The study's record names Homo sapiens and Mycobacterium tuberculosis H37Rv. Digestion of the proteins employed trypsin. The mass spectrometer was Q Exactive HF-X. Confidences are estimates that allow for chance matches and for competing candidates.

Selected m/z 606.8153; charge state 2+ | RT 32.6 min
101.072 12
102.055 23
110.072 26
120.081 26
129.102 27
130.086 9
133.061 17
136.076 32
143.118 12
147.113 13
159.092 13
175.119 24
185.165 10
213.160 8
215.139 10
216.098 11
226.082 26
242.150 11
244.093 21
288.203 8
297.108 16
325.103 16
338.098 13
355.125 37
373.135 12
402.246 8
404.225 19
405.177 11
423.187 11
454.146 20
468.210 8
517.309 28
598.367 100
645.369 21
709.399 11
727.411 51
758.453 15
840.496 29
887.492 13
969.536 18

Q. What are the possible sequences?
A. ENEIEPVNIR [very strong]

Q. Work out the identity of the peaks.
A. y(1) 175.12; y(2) 288.20; y(3) 402.25; y(5) 598.37; y(6) 727.41; y(7) 840.50; y(8) 969.54; b(2) 244.09; b(3) 373.14; y(6)-H2O 709.40; b(2)-H2O 226.08; b(3)-H2O 355.13; b(4)-H2O 468.21; a(1) 102.06; a(2) 216.10

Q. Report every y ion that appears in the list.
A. y1, y2, y3, y5, y6, y7 and y8.

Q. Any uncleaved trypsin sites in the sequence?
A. Zero.

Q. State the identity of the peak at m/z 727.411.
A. m/z 727.411 is labelled y(6), which refers to the last 6 residues (EPVNIR), charge 1+.